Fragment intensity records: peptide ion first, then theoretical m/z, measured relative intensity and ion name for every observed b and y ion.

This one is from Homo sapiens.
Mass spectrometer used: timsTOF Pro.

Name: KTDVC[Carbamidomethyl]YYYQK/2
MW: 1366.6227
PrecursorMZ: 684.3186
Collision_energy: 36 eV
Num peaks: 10
275.171 75 y2
601.298 65 y4
604.276 53 b5
764.361 30 y5
924.392 100 y6
930.403 53 b7
1023.460 50 y7
1093.466 30 b8
1138.487 40 y8
1239.535 53 y9

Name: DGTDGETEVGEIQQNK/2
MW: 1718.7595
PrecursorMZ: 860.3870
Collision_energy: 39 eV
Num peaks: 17
274.103 78 b3
389.130 52 b4
389.214 59 y3
517.273 53 y4
575.194 28 b6
630.357 100 y5
676.242 46 b7
759.400 35 y6
805.285 55 b8
816.421 57 y7
904.353 39 b9
915.489 45 y8
961.375 29 b10
1044.532 47 y9
1145.580 41 y10
1203.501 32 b12
1274.622 26 y11

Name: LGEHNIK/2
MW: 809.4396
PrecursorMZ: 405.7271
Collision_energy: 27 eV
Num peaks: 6
374.240 27 y3
437.214 52 b4
511.299 47 y4
551.257 70 b5
664.341 33 b6
697.363 100 y6

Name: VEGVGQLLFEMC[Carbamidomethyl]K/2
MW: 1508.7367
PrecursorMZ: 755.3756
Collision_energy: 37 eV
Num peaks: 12
286.140 77 b3
307.143 84 y2
567.227 41 y4
570.288 80 b6
683.372 59 b7
714.295 91 y5
796.456 68 b8
827.379 100 y6
940.463 49 y7
1125.543 45 y9
1224.612 37 y10
1281.633 47 y11

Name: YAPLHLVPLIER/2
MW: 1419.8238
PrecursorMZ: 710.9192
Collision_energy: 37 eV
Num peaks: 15
332.160 43 b3
417.246 44 y3
445.245 19 b4
530.330 34 y4
582.303 19 b5
627.382 100 y5
695.388 58 b6
726.451 93 y6
794.456 36 b7
839.535 51 y7
976.594 30 y8
1004.593 34 b9
1089.678 30 y9
1186.731 38 y10
1246.719 33 b11

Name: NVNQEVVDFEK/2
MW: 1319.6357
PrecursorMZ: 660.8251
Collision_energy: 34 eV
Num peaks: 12
423.224 89 y3
456.220 34 b4
538.251 59 y4
585.263 36 b5
637.319 58 y5
684.331 37 b6
736.388 96 y6
783.400 10 b7
865.430 100 y7
993.489 21 y8
1107.532 81 y9
1206.600 30 y10

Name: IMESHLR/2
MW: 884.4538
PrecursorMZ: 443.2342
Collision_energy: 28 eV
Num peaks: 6
288.203 14 y2
425.262 10 y3
512.294 24 y4
598.265 8 b5
641.337 100 y5
772.377 59 y6

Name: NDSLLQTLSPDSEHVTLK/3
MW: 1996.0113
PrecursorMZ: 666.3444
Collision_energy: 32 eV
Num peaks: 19
430.193 27 b4
513.267 44 y9++
543.277 42 b5
556.783 63 y10++
597.372 44 y5
613.325 56 y11++
663.849 40 y12++
671.336 53 b6
726.414 30 y6
727.878 71 y13++
772.384 36 b7
784.420 49 y14++
813.446 76 y7
884.478 59 y16++
928.473 70 y8
972.500 47 b9
1025.526 61 y9
1112.558 22 y10
1326.690 100 y12

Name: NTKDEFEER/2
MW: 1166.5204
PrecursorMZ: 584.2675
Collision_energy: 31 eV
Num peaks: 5
304.162 34 y2
580.273 16 y4
709.315 13 y5
824.342 100 y6
952.437 28 y7

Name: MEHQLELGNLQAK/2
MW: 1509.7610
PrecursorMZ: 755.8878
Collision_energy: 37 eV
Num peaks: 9
398.149 5 b3
630.357 32 y6
639.292 100 b5
768.334 29 b6
872.484 24 y8
881.419 18 b7
938.440 51 b8
985.568 37 y9
1113.626 50 y10

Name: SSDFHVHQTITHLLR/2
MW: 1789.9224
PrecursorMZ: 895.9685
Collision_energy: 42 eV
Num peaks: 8
538.346 100 y4
574.226 27 b5
639.394 53 y5
673.294 93 b6
810.353 69 b7
853.525 66 y7
981.584 84 y8
1118.643 39 y9

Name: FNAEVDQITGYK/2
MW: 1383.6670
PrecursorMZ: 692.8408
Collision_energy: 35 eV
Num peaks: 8
262.119 67 b2
468.245 98 y4
581.329 40 y5
824.415 100 y7
923.483 62 y8
1052.526 57 y9
1123.563 68 y10
1237.606 65 y11